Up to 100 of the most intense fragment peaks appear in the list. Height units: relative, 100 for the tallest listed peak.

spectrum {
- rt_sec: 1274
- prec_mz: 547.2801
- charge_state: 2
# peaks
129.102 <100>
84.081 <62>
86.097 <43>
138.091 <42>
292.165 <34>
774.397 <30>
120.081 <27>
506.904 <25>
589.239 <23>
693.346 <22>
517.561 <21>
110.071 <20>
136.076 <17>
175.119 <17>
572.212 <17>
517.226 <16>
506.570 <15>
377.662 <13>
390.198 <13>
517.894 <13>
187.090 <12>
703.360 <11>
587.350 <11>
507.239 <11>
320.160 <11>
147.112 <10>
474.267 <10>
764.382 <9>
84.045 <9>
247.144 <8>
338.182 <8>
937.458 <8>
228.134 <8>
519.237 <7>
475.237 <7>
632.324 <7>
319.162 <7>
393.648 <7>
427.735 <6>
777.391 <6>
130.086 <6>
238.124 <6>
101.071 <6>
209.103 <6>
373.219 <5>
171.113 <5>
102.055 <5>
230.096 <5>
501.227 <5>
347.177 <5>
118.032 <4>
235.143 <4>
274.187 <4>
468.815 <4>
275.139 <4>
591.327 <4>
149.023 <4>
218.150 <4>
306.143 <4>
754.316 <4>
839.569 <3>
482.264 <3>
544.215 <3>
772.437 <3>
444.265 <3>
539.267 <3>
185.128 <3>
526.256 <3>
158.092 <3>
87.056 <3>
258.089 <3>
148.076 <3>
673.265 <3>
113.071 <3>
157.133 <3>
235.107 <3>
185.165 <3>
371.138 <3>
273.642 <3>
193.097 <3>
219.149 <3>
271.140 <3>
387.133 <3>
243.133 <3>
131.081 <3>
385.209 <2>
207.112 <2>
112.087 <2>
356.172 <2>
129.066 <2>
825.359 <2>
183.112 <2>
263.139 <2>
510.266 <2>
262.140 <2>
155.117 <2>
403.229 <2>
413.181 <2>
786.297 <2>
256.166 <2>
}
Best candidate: [Carbamidomethyl]-VYAAIEAGDK (very likely)
Monoisotopic mass: 1092.5451 Da | Mass error: +0.5 ppm | Explained intensity: 42% | Measured neutral mass: 1092.546 Da
Interpreted peaks: 129.10 [a1], 84.08 [immonium K-NH3], 86.10 [immonium L/I], 292.17 [a2], 774.40 [y8], 136.08 [immonium Y], 390.20 [y4], 703.36 [y7], 320.16 [b2], 147.11 [y1], 84.05 [immonium E-H2O], 937.46 [y9], 519.24 [y5], 632.32 [y6], 319.16 [y3], 130.09 [y1-NH3], 102.06 [immonium E], 501.23 [y5-H2O], 306.14 [internal-YAA], 385.21 [internal-AAIE], 262.14 [y2], 256.17 [internal-AAI]

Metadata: Conditions of this sample: method: data-dependent acquisition. For digestion, trypsin was used. Spectra were acquired by HCD fragmentation.